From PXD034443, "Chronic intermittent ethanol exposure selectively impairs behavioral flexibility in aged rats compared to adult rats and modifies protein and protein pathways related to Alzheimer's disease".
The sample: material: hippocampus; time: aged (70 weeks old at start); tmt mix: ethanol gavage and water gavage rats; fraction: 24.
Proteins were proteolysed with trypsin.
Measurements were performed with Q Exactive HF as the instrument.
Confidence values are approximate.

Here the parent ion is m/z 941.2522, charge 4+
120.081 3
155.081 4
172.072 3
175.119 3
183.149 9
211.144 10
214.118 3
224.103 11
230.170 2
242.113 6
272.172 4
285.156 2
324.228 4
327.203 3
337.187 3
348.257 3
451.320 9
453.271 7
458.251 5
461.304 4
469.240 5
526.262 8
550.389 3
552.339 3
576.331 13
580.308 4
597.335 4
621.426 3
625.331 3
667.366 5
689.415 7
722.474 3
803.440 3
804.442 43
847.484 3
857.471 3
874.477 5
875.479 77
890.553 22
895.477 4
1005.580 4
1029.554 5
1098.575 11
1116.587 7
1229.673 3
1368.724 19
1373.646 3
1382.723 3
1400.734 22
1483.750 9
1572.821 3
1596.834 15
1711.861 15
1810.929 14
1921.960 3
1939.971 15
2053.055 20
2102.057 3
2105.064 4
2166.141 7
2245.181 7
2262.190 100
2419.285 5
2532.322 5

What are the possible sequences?
1. (tmtpro)-GVDLDAPGSINGVPLLEVDLDSFEDK(tmtpro)PWR: 99%

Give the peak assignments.
120.081 immonium F; 155.081 int. PG; 172.072 int. NG; 175.119 y1; 183.149 int. PL-CO; 211.144 int. PL; 224.103 int. PGS-H2O; 242.113 int. PGS; 285.156 int. ING; 324.228 int. PLL; 453.271 int. PLLE; 458.251 y3; 461.304 b2; 469.240 int. PGSIN; 526.262 int. PGSING; 552.339 int. PLLEV; 576.331 b3; 667.366 int. PLLEVD; 689.415 b4; 804.442 b5; 847.484 a6; 857.471 b6-H2O; 875.479 b6; 890.553 y4; 1005.580 y5; 1029.554 b8; 1098.575 b9-H2O; 1116.587 b9; 1229.673 b10; 1368.724 y8; 1382.723 b12-H2O; 1400.734 b12; 1483.750 y9; 1711.861 y11; 1810.929 y12; 1921.960 y13-H2O; 1939.971 y13; 2053.055 y14; 2245.181 y16-H2O; 2419.285 y18

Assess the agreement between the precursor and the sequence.
The calculated m/z is 941.2525, so the error is -0.3 ppm.